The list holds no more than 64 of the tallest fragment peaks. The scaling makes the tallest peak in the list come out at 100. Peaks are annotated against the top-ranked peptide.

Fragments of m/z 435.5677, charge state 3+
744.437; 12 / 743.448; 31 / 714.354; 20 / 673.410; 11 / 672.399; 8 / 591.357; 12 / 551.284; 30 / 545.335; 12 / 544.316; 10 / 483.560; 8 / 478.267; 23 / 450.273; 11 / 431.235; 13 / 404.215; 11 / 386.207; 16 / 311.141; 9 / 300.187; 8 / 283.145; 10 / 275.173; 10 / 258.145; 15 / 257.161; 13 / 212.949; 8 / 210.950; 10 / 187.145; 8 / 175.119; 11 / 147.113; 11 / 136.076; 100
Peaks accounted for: 147.113 y1 +K, 275.173 y2 +Q, 404.215 y3 +E, 551.284 y4 +F, 714.354 y5 +Y, 478.267 b4, 591.357 b5 +L, 257.161 y2-H2O, 258.145 y2-NH3, 386.207 y3-H2O, 450.273 a4, 283.145 internal YF-CO, 311.141 internal YF, 136.076 Imm-Y
Peptide: KYSVLYFEQK 99%
PTMs: none; Monoisotopic mass: 1303.6812 Da; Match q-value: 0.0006; Stretches of unproven order: K1-V4

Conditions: This sample is of Mus musculus origin. Protein cleavage by trypsin. Instrument = Orbitrap Exploris 480; fragmentation = HCD.